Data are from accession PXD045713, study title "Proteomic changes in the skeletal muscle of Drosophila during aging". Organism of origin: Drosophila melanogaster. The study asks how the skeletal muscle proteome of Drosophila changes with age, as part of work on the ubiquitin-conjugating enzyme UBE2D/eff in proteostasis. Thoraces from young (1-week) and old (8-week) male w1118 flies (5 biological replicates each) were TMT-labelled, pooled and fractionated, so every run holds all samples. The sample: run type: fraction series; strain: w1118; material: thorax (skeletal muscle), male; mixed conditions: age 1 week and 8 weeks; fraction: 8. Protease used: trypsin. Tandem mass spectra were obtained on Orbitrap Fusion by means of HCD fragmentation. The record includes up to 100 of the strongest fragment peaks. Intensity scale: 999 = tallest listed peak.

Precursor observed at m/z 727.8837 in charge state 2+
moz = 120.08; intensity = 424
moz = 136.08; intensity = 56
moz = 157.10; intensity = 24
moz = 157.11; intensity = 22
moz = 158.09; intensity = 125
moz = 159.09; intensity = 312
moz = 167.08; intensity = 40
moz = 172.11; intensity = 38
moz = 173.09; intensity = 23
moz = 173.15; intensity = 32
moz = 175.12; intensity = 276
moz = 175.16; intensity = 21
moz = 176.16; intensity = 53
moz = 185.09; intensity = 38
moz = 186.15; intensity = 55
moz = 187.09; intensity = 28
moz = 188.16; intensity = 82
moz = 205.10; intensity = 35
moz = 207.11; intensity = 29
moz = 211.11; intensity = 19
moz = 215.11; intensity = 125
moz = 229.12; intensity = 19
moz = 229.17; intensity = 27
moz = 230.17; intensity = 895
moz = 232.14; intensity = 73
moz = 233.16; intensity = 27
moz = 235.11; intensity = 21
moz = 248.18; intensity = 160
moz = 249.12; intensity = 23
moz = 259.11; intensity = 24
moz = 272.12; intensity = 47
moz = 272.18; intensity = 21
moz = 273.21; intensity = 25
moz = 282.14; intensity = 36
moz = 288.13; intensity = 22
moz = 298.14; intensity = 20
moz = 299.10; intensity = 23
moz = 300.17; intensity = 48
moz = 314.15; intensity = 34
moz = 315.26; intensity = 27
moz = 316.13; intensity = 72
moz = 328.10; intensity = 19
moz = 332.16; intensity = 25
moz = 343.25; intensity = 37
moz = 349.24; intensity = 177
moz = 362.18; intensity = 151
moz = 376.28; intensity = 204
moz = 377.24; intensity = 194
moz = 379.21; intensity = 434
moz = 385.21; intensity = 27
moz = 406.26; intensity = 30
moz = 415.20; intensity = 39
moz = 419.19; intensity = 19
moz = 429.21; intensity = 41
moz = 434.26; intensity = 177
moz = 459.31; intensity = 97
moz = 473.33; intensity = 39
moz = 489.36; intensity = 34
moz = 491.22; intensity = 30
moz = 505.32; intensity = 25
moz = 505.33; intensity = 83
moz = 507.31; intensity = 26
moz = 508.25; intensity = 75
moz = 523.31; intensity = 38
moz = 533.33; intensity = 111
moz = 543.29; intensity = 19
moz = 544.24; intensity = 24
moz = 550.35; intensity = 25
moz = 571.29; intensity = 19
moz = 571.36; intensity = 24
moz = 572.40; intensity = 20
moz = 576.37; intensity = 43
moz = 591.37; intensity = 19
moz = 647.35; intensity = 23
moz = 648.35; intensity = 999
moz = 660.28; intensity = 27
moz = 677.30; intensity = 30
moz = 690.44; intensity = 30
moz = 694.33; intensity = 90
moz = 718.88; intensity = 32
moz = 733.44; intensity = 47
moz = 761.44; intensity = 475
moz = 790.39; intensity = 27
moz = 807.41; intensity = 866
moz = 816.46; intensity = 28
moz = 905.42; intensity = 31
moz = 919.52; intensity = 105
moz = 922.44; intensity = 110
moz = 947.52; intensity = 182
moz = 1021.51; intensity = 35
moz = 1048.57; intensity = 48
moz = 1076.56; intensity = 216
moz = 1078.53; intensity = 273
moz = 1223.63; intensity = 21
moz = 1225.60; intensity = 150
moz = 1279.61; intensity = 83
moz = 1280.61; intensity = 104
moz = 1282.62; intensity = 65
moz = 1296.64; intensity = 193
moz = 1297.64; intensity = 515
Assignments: 120.08 imm. F, 157.10 internal GV, 157.11 y1-H2O, 158.09 y1-NH3, 159.09 imm. W, 175.12 y1, 205.10 internal FG, 215.11 y2-NH3, 229.12 internal DL, 230.17 whole tag, 232.14 y2, 272.12 internal GVD, 272.18 internal LW-CO, 288.13 internal WE-CO, 300.17 internal LW, 316.13 internal WE, 349.24 a1, 362.18 y3-NH3, 377.24 b1, 379.21 y3, 385.21 internal GVDL, 406.26 a2, 415.20 internal DLW, 429.21 internal LWE, 434.26 b2, 491.22 y4-NH3, 505.33 a3, 508.25 y4, 533.33 b3, 544.24 internal DLWE, 648.35 b4, 677.30 y5-NH3, 694.33 y5, 718.88 p-H2O++, 733.44 a5, 761.44 b5, 790.39 y6-NH3, 807.41 y6, 905.42 y7-NH3, 919.52 a6, 922.44 y7, 947.52 b6, 1021.51 y8, 1048.57 a7, 1076.56 b7, 1078.53 y9, 1223.63 b8
Peptide call: [+229.1629]-FGVDLWEFGR
Certainty: almost certain, 99%
Modified residues: a TMT 6/10/11-plex tag on the N-terminus; Theoretical neutral mass: 1453.7557 Da; Mass error: -2.0 ppm; Cleavages seen: 9 of 9; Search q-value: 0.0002; Source protein: Stolid, isoform H (stol, X2J9Z3); Organism: Drosophila melanogaster; Measured neutral mass: 1453.753 Da; Order not fixed by the main ion series: none